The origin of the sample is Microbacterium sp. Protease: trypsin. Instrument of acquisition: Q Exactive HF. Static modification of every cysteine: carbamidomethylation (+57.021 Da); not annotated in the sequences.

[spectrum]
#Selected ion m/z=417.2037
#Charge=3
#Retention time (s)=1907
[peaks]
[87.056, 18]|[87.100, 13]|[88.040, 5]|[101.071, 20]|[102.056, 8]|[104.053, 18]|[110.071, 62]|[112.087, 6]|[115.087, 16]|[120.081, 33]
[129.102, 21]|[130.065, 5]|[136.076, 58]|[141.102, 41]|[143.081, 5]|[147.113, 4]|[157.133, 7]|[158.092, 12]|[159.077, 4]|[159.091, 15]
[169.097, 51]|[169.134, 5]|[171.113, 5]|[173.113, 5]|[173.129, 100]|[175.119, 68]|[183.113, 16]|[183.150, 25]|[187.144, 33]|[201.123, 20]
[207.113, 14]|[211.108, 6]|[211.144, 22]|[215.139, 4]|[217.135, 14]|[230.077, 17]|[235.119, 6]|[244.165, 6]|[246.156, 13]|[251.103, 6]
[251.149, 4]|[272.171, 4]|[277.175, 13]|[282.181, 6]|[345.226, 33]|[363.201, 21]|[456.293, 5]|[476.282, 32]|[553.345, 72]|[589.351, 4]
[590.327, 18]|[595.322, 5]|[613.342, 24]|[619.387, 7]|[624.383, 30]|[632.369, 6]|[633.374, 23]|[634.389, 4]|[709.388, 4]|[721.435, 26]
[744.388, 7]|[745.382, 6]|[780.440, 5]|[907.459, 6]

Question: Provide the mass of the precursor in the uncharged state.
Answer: The calculation (m/z − 1.00728) × 3 returns 1248.589 Da.

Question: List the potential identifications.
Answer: LNDYMHLSTR, probability 99%

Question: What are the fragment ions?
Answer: 175.119 = y1 +R; 363.201 = y3 +ST; 476.282 = y4 +L; 613.342 = y5 +H; 744.388 = y6 +M; 907.459 = y7 +Y; 158.092 = y1-NH3; 595.322 = y5-H2O; 211.108 = b2-NH3; 87.056 = imm. N; 88.040 = imm. D; 104.053 = imm. M; 110.071 = imm. H; 112.087 = imm. R-NH3; 136.076 = imm. Y
Likely also present: IPAPLAPR/2 at m/z 417.76, with 211.144 = b2; 272.171 = y2; 282.181 = b3; 456.293 = y4; 553.345 = y5; 624.383 = y6; 721.435 = y7